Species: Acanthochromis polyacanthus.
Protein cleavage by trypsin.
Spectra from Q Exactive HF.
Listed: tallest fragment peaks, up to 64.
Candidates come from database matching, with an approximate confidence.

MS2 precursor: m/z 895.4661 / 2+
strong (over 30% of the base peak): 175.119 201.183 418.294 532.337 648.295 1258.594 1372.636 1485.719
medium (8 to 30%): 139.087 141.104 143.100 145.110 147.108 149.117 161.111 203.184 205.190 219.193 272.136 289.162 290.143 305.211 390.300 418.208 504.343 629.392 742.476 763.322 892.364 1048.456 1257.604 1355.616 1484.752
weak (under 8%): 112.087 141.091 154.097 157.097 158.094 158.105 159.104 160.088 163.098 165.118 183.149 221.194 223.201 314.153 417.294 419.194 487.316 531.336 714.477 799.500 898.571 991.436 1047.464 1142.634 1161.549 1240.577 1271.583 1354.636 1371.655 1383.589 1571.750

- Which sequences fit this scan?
  [iTRAQ8plex]-LNPIGVEN[Deamidated]TEENR 99%

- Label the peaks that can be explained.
  112.09: immonium R-NH3
157.10: int. GV
158.09: y1-NH3
175.12: y1
272.14: y2-NH3
289.16: y2
305.21: tag ion
390.30: a1
418.21: y3
418.29: b1
504.34: a2
532.34: b2
629.39: b3
648.30: y5
714.48: a4
742.48: b4
763.32: y6
799.50: b5
892.36: y7
898.57: b6
991.44: y8
1048.46: y9
1142.63: b8
1161.55: y10
1240.58: y11-H2O
1258.59: y11
1354.64: y12-H2O
1355.62: y12-NH3
1372.64: y12
1484.75: b11-NH3

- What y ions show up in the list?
  y1, y2, y3, y5, y6, y7, y8, y9, y10, y11 and y12.

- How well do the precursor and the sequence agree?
  A theoretical m/z of 895.4653 puts the error at +0.9 ppm.

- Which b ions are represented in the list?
  b1, b2, b3, b4, b5, b6 and b8.

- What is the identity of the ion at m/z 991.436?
  Peak at m/z 991.436, assigned y8: the last 8 residues (VENTEENR), charge 1+.